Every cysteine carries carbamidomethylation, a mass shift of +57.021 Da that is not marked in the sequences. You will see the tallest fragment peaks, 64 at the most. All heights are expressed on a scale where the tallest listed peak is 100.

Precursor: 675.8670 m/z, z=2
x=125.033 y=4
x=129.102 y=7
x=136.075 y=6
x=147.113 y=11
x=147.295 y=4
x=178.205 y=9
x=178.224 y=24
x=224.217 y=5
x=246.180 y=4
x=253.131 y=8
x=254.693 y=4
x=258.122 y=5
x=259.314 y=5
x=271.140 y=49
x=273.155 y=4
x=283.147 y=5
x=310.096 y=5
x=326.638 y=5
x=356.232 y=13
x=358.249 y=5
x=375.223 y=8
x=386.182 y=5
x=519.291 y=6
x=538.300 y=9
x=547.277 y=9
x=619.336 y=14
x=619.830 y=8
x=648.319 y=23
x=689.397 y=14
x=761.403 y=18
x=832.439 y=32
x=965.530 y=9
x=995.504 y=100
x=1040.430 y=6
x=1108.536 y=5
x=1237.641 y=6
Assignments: 995.504 [y9], 832.439 [y8], 648.319 [y6], 761.403 [y7], 356.232 [b2], 147.113 [y1], 547.277 [y5], 375.223 [y3], 129.102 [y1-18], 519.291 [b3], 1237.641 [y10], 136.075 [Y immonium], 246.180 [y2]
Call: LK(gg)YALTGDEVK
Estimated confidence: very strong, 99%
Could also be: n/a
Chemical formula: C60H99N15O20
Theoretical neutral mass: 1349.7191 Da
Precursor error: +0.3 ppm
Share of listed intensity explained: 54%
Bond coverage: 9 of 10

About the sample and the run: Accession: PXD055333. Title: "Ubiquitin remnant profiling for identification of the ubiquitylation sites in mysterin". The sample derives from Homo sapiens. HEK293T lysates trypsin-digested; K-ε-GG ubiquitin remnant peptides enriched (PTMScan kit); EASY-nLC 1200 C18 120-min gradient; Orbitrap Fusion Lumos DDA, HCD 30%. Sample details: strain: HEK293T; material: cells; genotype: mysterin RZ finger mutant (H4509A) overexpression; extract: K-ε-GG ubiquitin remnant peptide enrichment. enzyme=trypsin. Instrument used: Orbitrap Fusion Lumos. Fragmentation used: HCD.